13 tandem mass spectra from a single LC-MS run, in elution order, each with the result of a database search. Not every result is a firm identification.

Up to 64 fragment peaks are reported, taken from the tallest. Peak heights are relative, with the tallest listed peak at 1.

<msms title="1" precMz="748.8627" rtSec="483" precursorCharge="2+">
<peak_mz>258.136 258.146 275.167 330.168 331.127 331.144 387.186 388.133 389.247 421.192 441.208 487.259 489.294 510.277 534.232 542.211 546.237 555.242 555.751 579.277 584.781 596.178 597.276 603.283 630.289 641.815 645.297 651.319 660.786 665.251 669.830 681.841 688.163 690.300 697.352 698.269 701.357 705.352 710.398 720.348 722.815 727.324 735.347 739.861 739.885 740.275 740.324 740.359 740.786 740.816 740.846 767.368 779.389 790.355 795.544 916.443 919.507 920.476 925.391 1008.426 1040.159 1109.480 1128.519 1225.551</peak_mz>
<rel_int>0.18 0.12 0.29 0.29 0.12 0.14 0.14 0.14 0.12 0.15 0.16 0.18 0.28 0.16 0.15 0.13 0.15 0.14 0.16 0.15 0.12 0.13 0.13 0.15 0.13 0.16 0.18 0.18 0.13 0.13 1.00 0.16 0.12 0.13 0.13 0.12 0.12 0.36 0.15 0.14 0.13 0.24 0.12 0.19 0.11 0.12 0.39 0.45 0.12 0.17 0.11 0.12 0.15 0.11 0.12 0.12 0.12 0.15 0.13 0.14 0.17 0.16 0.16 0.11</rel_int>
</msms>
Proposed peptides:
1. SAGPQHTEAETIQK - 25%
Fragment matches: 258.146 y2-NH3+; 275.167 y2+; 441.208 b5+; 489.294 y4+; 546.237 b11-H2O++; 555.242 b11++; 603.283 b12-NH3++; 669.830 y12++; 705.352 y13++; 739.861 parent-H2O++; 740.359 parent-NH3++; 790.355 b8-H2O+; 1008.426 b10+; 1109.480 b11+

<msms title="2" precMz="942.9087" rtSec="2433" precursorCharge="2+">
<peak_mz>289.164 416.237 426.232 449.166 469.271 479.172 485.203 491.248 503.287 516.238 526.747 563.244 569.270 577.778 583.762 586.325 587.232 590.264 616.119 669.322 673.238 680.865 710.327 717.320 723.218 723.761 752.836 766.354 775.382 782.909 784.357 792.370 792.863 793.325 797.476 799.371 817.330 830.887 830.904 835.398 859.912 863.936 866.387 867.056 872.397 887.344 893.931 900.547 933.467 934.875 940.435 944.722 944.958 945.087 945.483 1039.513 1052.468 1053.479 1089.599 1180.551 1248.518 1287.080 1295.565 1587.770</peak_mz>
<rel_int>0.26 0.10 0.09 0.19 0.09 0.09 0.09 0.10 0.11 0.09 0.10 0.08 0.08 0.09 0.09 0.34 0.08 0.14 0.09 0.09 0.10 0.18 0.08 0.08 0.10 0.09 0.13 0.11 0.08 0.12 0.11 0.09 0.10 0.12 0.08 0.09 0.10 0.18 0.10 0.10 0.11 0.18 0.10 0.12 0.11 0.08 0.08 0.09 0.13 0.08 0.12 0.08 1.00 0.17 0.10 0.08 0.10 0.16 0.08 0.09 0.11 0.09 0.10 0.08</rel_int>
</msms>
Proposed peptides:
1. T(-h2o)DDYLDQPC(cam)YETINR - 15%
2. TD(-h2o)DYLDQPC(cam)YETINR - 10%
3. TDD(-h2o)YLDQPC(cam)YETINR - 10%
Positional isomers that this scan does not fully resolve.
Fragment matches under the best match: 289.164 y2+; 503.287 y4+; 526.747 y8++; 1052.468 y8+; 1180.551 y9+; 1295.565 y10+

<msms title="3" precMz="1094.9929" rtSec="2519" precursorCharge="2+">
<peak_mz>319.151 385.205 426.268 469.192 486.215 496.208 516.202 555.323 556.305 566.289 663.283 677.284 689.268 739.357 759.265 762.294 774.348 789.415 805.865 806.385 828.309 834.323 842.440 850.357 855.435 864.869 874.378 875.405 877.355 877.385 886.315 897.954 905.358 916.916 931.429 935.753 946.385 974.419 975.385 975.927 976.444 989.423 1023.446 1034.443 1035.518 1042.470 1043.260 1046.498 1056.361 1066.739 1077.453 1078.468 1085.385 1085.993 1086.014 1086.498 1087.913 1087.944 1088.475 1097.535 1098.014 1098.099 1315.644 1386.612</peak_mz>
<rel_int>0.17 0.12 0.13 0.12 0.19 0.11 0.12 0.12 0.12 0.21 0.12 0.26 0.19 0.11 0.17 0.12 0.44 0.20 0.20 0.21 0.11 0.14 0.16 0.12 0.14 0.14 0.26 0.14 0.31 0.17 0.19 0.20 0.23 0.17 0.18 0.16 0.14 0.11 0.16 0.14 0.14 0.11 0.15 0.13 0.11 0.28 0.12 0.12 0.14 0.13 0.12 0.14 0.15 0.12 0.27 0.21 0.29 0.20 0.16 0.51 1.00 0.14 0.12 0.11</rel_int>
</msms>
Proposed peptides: unidentified

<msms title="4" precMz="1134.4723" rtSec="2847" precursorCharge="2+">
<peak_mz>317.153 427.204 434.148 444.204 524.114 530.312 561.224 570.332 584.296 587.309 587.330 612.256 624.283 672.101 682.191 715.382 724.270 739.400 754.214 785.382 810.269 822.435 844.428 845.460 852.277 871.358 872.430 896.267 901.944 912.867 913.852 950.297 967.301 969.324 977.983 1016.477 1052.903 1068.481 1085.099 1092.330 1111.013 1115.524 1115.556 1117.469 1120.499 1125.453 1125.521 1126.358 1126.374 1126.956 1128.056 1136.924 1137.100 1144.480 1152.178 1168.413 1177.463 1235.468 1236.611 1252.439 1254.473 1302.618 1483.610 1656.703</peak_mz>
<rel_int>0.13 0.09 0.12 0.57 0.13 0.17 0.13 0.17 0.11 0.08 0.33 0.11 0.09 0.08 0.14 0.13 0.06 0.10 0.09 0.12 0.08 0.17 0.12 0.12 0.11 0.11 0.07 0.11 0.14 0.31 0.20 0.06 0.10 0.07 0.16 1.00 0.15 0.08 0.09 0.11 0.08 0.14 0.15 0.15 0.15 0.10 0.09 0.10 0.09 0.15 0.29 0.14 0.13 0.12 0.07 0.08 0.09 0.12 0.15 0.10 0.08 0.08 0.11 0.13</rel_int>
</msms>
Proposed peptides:
1. VGTGEPC(triox)C(cam)DWVGDEGAGHFVK - 40%
Fragment matches: 444.204 b5+; 530.312 y4+; 587.330 y5+; 715.382 y7+; 844.428 y8+; 852.277 b8+; 912.867 y16++; 967.301 b9+; 1016.477 y10+; 1115.556 y11+; 1125.453 parent-H2O++; 1252.439 b11+

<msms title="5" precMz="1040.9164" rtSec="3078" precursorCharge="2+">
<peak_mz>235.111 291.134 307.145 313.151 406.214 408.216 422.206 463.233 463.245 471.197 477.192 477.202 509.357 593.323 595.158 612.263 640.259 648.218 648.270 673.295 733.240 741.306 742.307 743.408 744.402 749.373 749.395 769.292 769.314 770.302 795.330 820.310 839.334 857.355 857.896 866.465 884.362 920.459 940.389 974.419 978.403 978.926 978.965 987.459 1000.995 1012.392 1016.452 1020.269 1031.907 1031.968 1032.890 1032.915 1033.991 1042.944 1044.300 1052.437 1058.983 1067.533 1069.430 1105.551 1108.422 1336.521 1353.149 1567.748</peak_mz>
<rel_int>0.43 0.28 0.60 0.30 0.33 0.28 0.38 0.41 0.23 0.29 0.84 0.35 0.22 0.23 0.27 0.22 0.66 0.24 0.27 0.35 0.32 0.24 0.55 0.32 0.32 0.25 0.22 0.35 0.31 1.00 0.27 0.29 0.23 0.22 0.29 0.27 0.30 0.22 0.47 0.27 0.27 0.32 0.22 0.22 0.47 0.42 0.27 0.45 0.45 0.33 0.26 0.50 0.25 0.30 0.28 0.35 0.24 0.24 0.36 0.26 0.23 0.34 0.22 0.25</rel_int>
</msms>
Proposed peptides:
1. (+26)-TYADYESVNEC(cam)MEGVC(cam)K - 90%
Mods: an acetaldehyde adduct on the N-terminus, carbamidomethylation on C11 and carbamidomethylation on C16 | Mass error: -2.0 ppm | Share of listed intensity explained: 24% | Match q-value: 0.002 | Organism: Homo sapiens | Order not fixed by the main ion series: T1-Y2, A3-D4, S7-N9, E10-E13, C16-K17
Fragment matches: 291.134 b2+; 307.145 y2+; 406.214 y3+; 463.233 y4+; 477.202 b4+; 612.263 a5+; 640.259 b5+; 741.306 a6+; 769.314 b6+; 1012.392 y8+; 1031.907 parent-H2O++; 1052.437 b9-NH3+; 1069.430 b9+; 1108.422 y9-H2O+

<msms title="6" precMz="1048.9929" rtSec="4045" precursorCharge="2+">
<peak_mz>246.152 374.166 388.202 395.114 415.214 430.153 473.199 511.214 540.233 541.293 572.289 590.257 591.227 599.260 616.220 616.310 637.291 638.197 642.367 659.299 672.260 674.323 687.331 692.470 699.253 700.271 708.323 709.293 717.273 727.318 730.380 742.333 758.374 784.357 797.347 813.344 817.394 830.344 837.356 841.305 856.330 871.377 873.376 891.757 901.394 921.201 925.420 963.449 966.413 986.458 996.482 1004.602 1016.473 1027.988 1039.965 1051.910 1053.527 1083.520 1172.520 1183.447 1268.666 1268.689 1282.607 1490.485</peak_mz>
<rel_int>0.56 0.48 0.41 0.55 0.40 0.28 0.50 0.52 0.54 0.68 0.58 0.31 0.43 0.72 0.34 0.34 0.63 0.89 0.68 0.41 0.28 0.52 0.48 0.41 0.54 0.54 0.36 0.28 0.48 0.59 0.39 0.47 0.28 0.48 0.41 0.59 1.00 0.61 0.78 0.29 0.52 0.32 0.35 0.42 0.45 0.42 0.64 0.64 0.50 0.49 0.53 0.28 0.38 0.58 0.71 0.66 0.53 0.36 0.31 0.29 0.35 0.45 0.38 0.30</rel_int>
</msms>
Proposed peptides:
1. AEDNADTLALVFEAPNQEK, carrying a sodium ion in place of a proton (+21.982 Da) at an undetermined site - 90%
Organism: Homo sapiens
Fragment matches: 430.153 b4+; 540.233 y4+; 616.220 b6+; 637.291 y5+; 699.253 b7-H2O+; 708.323 y6+; 717.273 b7+; 830.344 b8+; 837.356 y7+; 901.394 b9+; 966.413 y8-H2O+; 996.482 b10-H2O+; 1039.965 parent-H2O++; 1083.520 y9+

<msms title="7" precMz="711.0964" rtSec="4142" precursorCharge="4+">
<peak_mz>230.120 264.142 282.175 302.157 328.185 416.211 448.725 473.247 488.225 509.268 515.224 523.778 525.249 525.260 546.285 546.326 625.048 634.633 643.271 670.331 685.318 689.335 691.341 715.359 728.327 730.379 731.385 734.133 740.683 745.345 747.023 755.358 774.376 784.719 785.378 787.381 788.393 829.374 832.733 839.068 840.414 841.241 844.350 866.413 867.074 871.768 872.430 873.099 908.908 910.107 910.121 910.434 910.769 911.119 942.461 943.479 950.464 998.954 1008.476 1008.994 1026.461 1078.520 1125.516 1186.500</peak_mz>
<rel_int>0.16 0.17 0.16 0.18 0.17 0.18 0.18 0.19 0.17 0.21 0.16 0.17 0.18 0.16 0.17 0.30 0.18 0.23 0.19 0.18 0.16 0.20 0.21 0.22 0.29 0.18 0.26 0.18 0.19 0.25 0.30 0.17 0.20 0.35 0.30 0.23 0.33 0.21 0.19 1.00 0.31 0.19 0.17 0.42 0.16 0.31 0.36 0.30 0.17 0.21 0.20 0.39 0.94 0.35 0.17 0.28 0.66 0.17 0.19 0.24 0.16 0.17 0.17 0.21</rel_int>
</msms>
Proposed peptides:
1. LDVYLSHNPAGTS(-h2o)VQNM(ox)FHWTQAVK - 25%
2. LDVYLSHNPAGT(-h2o)SVQNM(ox)FHWTQAVK - 5%
Positional isomers that this scan does not fully resolve.
Fragment matches under the best match: 328.185 b3+; 473.247 b4-H2O+; 525.260 y13+++; 546.326 y5+; 774.376 b15-NH3++; 787.381 y13++; 866.413 y15++; 871.768 y23+++; 910.107 y24+++; 910.434 y24+++ 13C; 910.769 y24+++ 13C2; 942.461 b8+; 950.464 y17++; 998.954 y18-NH3++

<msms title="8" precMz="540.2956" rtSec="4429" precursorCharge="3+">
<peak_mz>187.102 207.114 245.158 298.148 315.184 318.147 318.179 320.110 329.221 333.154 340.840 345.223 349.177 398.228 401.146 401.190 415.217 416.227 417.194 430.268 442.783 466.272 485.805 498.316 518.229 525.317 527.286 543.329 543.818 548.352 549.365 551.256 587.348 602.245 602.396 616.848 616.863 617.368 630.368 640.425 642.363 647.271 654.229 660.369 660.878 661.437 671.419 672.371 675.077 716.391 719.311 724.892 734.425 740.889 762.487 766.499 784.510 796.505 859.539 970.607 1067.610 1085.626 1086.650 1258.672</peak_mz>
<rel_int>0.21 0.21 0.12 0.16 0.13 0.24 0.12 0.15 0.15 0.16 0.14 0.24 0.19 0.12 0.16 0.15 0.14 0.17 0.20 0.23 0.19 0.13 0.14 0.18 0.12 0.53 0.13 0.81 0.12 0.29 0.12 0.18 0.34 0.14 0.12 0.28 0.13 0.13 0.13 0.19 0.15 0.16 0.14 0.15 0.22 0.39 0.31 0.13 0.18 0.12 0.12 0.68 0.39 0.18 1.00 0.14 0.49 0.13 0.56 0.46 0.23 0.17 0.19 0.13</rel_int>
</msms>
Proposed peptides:
1. GIESFDSVLKPLWK - 99%
Mods: none | Mass error: -7.2 ppm | Share of listed intensity explained: 31% | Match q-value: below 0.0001 | Organism: Homo sapiens | Order not fixed by the main ion series: G1-I2, S7-V8, P11-K14
Fragment matches: 415.217 DSVL internal; 485.805 y8++; 525.317 y4-H2O+; 543.329 y4+; 616.848 y10++; 660.369 y11++; 671.419 y5+; 716.391 y12-NH3++; 724.892 y12++; 784.510 y6+; 970.607 y8+; 1067.610 y9-H2O+; 1085.626 y9+

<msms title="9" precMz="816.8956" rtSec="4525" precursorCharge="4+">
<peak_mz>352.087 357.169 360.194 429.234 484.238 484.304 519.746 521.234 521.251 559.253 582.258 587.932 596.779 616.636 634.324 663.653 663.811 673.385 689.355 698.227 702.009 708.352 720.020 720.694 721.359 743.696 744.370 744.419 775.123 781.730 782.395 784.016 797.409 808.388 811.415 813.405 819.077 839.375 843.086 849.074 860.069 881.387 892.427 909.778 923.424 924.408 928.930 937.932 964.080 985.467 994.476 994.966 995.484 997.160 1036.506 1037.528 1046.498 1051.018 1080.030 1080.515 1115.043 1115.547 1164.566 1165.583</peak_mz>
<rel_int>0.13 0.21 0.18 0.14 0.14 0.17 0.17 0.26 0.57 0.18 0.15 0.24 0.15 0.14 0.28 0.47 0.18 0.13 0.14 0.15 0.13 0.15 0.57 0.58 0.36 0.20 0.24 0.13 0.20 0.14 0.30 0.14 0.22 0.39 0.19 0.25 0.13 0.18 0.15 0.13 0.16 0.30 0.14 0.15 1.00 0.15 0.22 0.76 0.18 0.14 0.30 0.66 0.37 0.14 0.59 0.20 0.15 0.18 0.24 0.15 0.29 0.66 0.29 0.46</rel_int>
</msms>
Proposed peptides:
1. TPLHC(cam)AIINDHGNC(cam)ASLLLGAIDSSIVSC(cam)R - 90%
Mods: carbamidomethylation on C5, carbamidomethylation on C14 and carbamidomethylation on C29 | Mass error: -9.7 ppm | Share of listed intensity explained: 44% | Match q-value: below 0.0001 | Organism: Homo sapiens | Order not fixed by the main ion series: T1-S16, V27-R30
Fragment matches: 521.251 y4+; 587.932 b16+++; 634.324 y5+; 720.020 b20+++; 721.359 y6+; 743.696 b21+++; 808.388 y7+; 881.387 b16++; 923.424 y8+; 928.930 b17-H2O++; 937.932 b17++; 985.467 b18-H2O++; 994.476 b18++; 1036.506 y9+; 1051.018 b19++; 1115.043 b21++; 1115.547 b21++ 13C; 1164.566 y11+

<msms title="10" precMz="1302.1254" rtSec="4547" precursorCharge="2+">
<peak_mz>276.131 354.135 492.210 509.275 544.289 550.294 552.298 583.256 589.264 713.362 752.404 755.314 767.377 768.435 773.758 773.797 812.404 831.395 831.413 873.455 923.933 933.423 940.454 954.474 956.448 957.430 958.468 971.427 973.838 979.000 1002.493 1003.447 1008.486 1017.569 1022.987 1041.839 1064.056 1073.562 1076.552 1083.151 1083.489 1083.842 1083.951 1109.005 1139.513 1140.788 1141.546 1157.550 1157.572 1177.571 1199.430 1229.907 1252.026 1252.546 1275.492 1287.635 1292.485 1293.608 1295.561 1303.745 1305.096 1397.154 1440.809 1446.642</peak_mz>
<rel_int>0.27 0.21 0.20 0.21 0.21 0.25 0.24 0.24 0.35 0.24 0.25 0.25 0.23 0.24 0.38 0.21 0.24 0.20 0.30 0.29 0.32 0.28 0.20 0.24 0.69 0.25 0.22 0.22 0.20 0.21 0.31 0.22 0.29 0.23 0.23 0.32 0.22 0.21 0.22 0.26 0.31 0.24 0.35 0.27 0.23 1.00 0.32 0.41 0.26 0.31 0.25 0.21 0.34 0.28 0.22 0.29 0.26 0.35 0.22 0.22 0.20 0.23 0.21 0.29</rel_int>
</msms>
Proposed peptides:
1. TMENLGLAQNC(cam)TISIQ(deam)DYEVFR - 40%
2. TMENLGLAQNC(cam)TISIQDYEVFR isolated at M+1 - 20%
A deamidated peptide is hard to tell from a heavier isotope of the unmodified one.
Fragment matches under the best match: 550.294 y4+; 589.264 b5+; 713.362 y5+; 812.404 b8-H2O+; 940.454 b9-H2O+; 957.430 y7+; 958.468 b9+; 1157.550 y9+; 1293.608 parent-NH3++

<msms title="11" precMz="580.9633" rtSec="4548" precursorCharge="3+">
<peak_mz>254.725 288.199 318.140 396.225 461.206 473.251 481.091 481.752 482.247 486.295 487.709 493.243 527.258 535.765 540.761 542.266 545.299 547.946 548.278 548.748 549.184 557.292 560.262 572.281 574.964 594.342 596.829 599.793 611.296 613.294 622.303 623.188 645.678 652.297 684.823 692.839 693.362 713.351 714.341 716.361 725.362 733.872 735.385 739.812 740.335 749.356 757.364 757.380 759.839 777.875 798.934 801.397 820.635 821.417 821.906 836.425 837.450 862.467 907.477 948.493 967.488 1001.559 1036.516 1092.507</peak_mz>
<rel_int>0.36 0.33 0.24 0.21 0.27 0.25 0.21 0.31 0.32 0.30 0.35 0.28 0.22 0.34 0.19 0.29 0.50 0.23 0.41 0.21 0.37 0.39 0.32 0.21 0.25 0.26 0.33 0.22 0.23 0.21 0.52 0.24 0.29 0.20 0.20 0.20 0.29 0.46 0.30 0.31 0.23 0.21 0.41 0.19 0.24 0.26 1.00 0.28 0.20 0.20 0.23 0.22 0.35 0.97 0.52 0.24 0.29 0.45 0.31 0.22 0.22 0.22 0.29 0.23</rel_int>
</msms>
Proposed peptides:
1. VKEEIIEAFVQELR and a calcium ion in place of two protons (+37.947 Da), position not fixed by the fragments - 90%
Organism: Homo sapiens
Fragment matches: 288.199 y2+; 396.225 y6++; 545.299 y4+; 574.964 parent-H2O+++; 692.839 y11++; 757.364 y12++; 821.417 y13++; 862.467 y7+

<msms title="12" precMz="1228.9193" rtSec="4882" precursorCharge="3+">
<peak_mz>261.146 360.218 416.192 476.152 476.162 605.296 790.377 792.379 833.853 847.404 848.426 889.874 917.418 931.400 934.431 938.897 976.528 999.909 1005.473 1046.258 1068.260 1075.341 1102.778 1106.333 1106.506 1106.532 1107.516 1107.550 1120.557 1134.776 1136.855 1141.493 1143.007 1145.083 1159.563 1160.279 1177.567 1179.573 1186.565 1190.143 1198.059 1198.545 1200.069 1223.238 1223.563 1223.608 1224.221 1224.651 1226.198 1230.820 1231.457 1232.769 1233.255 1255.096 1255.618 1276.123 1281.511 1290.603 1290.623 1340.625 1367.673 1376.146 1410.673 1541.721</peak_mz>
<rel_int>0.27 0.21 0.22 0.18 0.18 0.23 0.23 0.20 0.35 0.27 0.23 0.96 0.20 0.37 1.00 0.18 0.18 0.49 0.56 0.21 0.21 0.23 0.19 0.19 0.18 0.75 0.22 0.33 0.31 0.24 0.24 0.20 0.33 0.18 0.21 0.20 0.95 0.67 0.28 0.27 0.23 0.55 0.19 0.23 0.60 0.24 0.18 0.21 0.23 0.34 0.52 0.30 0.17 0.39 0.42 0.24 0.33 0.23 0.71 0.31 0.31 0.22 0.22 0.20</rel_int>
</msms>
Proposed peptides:
1. C(cam)Q(-nh3)FGLAQEC(cam)LHHAQDYGGLLLLATASGNANMVNK - 20%
2. C(cam)QFGLAQ(-nh3)EC(cam)LHHAQDYGGLLLLATASGNANMVNK - 10%
Positional isomers that this scan does not fully resolve.
Fragment matches under the best match: 360.218 y3+; 416.192 ANMV internal; 476.162 b4+; 605.296 y5+; 790.377 y7+; 847.404 y8+; 889.874 b15++; 917.418 y9-NH3+; 934.431 y9+; 999.909 b17++; 1005.473 y10+; 1106.532 y11+; 1141.493 b20++; 1159.563 y12-H2O+; 1177.567 y12+; 1179.573 y23++; 1198.059 b21++; 1223.238 parent-NH3+++; 1223.563 parent-NH3+++ 13C; 1290.623 y13+; 1340.625 b24++; 1376.146 b25++; 1410.673 b26-H2O++

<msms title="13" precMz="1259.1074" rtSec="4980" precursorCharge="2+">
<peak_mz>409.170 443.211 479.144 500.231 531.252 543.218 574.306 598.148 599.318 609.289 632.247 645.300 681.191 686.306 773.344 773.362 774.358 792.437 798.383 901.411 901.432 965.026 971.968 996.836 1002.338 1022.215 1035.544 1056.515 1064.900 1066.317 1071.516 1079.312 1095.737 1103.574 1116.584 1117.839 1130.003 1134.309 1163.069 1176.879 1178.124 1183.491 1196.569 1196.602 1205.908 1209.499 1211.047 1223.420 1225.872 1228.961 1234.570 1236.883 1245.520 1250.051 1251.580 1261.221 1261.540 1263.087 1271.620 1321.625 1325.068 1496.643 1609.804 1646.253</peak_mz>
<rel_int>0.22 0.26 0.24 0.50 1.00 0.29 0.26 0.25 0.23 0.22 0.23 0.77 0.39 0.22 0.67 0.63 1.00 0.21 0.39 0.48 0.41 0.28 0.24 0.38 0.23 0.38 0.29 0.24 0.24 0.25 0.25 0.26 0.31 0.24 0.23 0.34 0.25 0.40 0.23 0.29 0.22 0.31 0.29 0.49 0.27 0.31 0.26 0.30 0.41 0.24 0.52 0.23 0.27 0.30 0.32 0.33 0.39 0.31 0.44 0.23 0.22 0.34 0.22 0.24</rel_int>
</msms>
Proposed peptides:
1. ELEQVC(cam)NPIISGLYQGAGGPGPGGF - 80%
Fragment matches: 500.231 b4+; 531.252 y6+; 645.300 y8+; 773.362 y10+; 901.411 y11+; 1196.602 b10+; 1234.570 y14+; 1321.625 y15+

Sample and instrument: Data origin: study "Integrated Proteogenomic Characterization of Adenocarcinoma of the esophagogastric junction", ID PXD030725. Species sampled: Homo sapiens. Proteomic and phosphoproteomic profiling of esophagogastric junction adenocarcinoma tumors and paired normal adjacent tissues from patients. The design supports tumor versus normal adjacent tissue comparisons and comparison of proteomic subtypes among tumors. Tissue ground under liquid nitrogen, lysed, TCA precipitated, trypsin digested; phosphopeptides enriched by IMAC; nanoElute reversed-phase gradient, timsTOF Pro in PASEF mode. The proteins underwent trypsin digestion.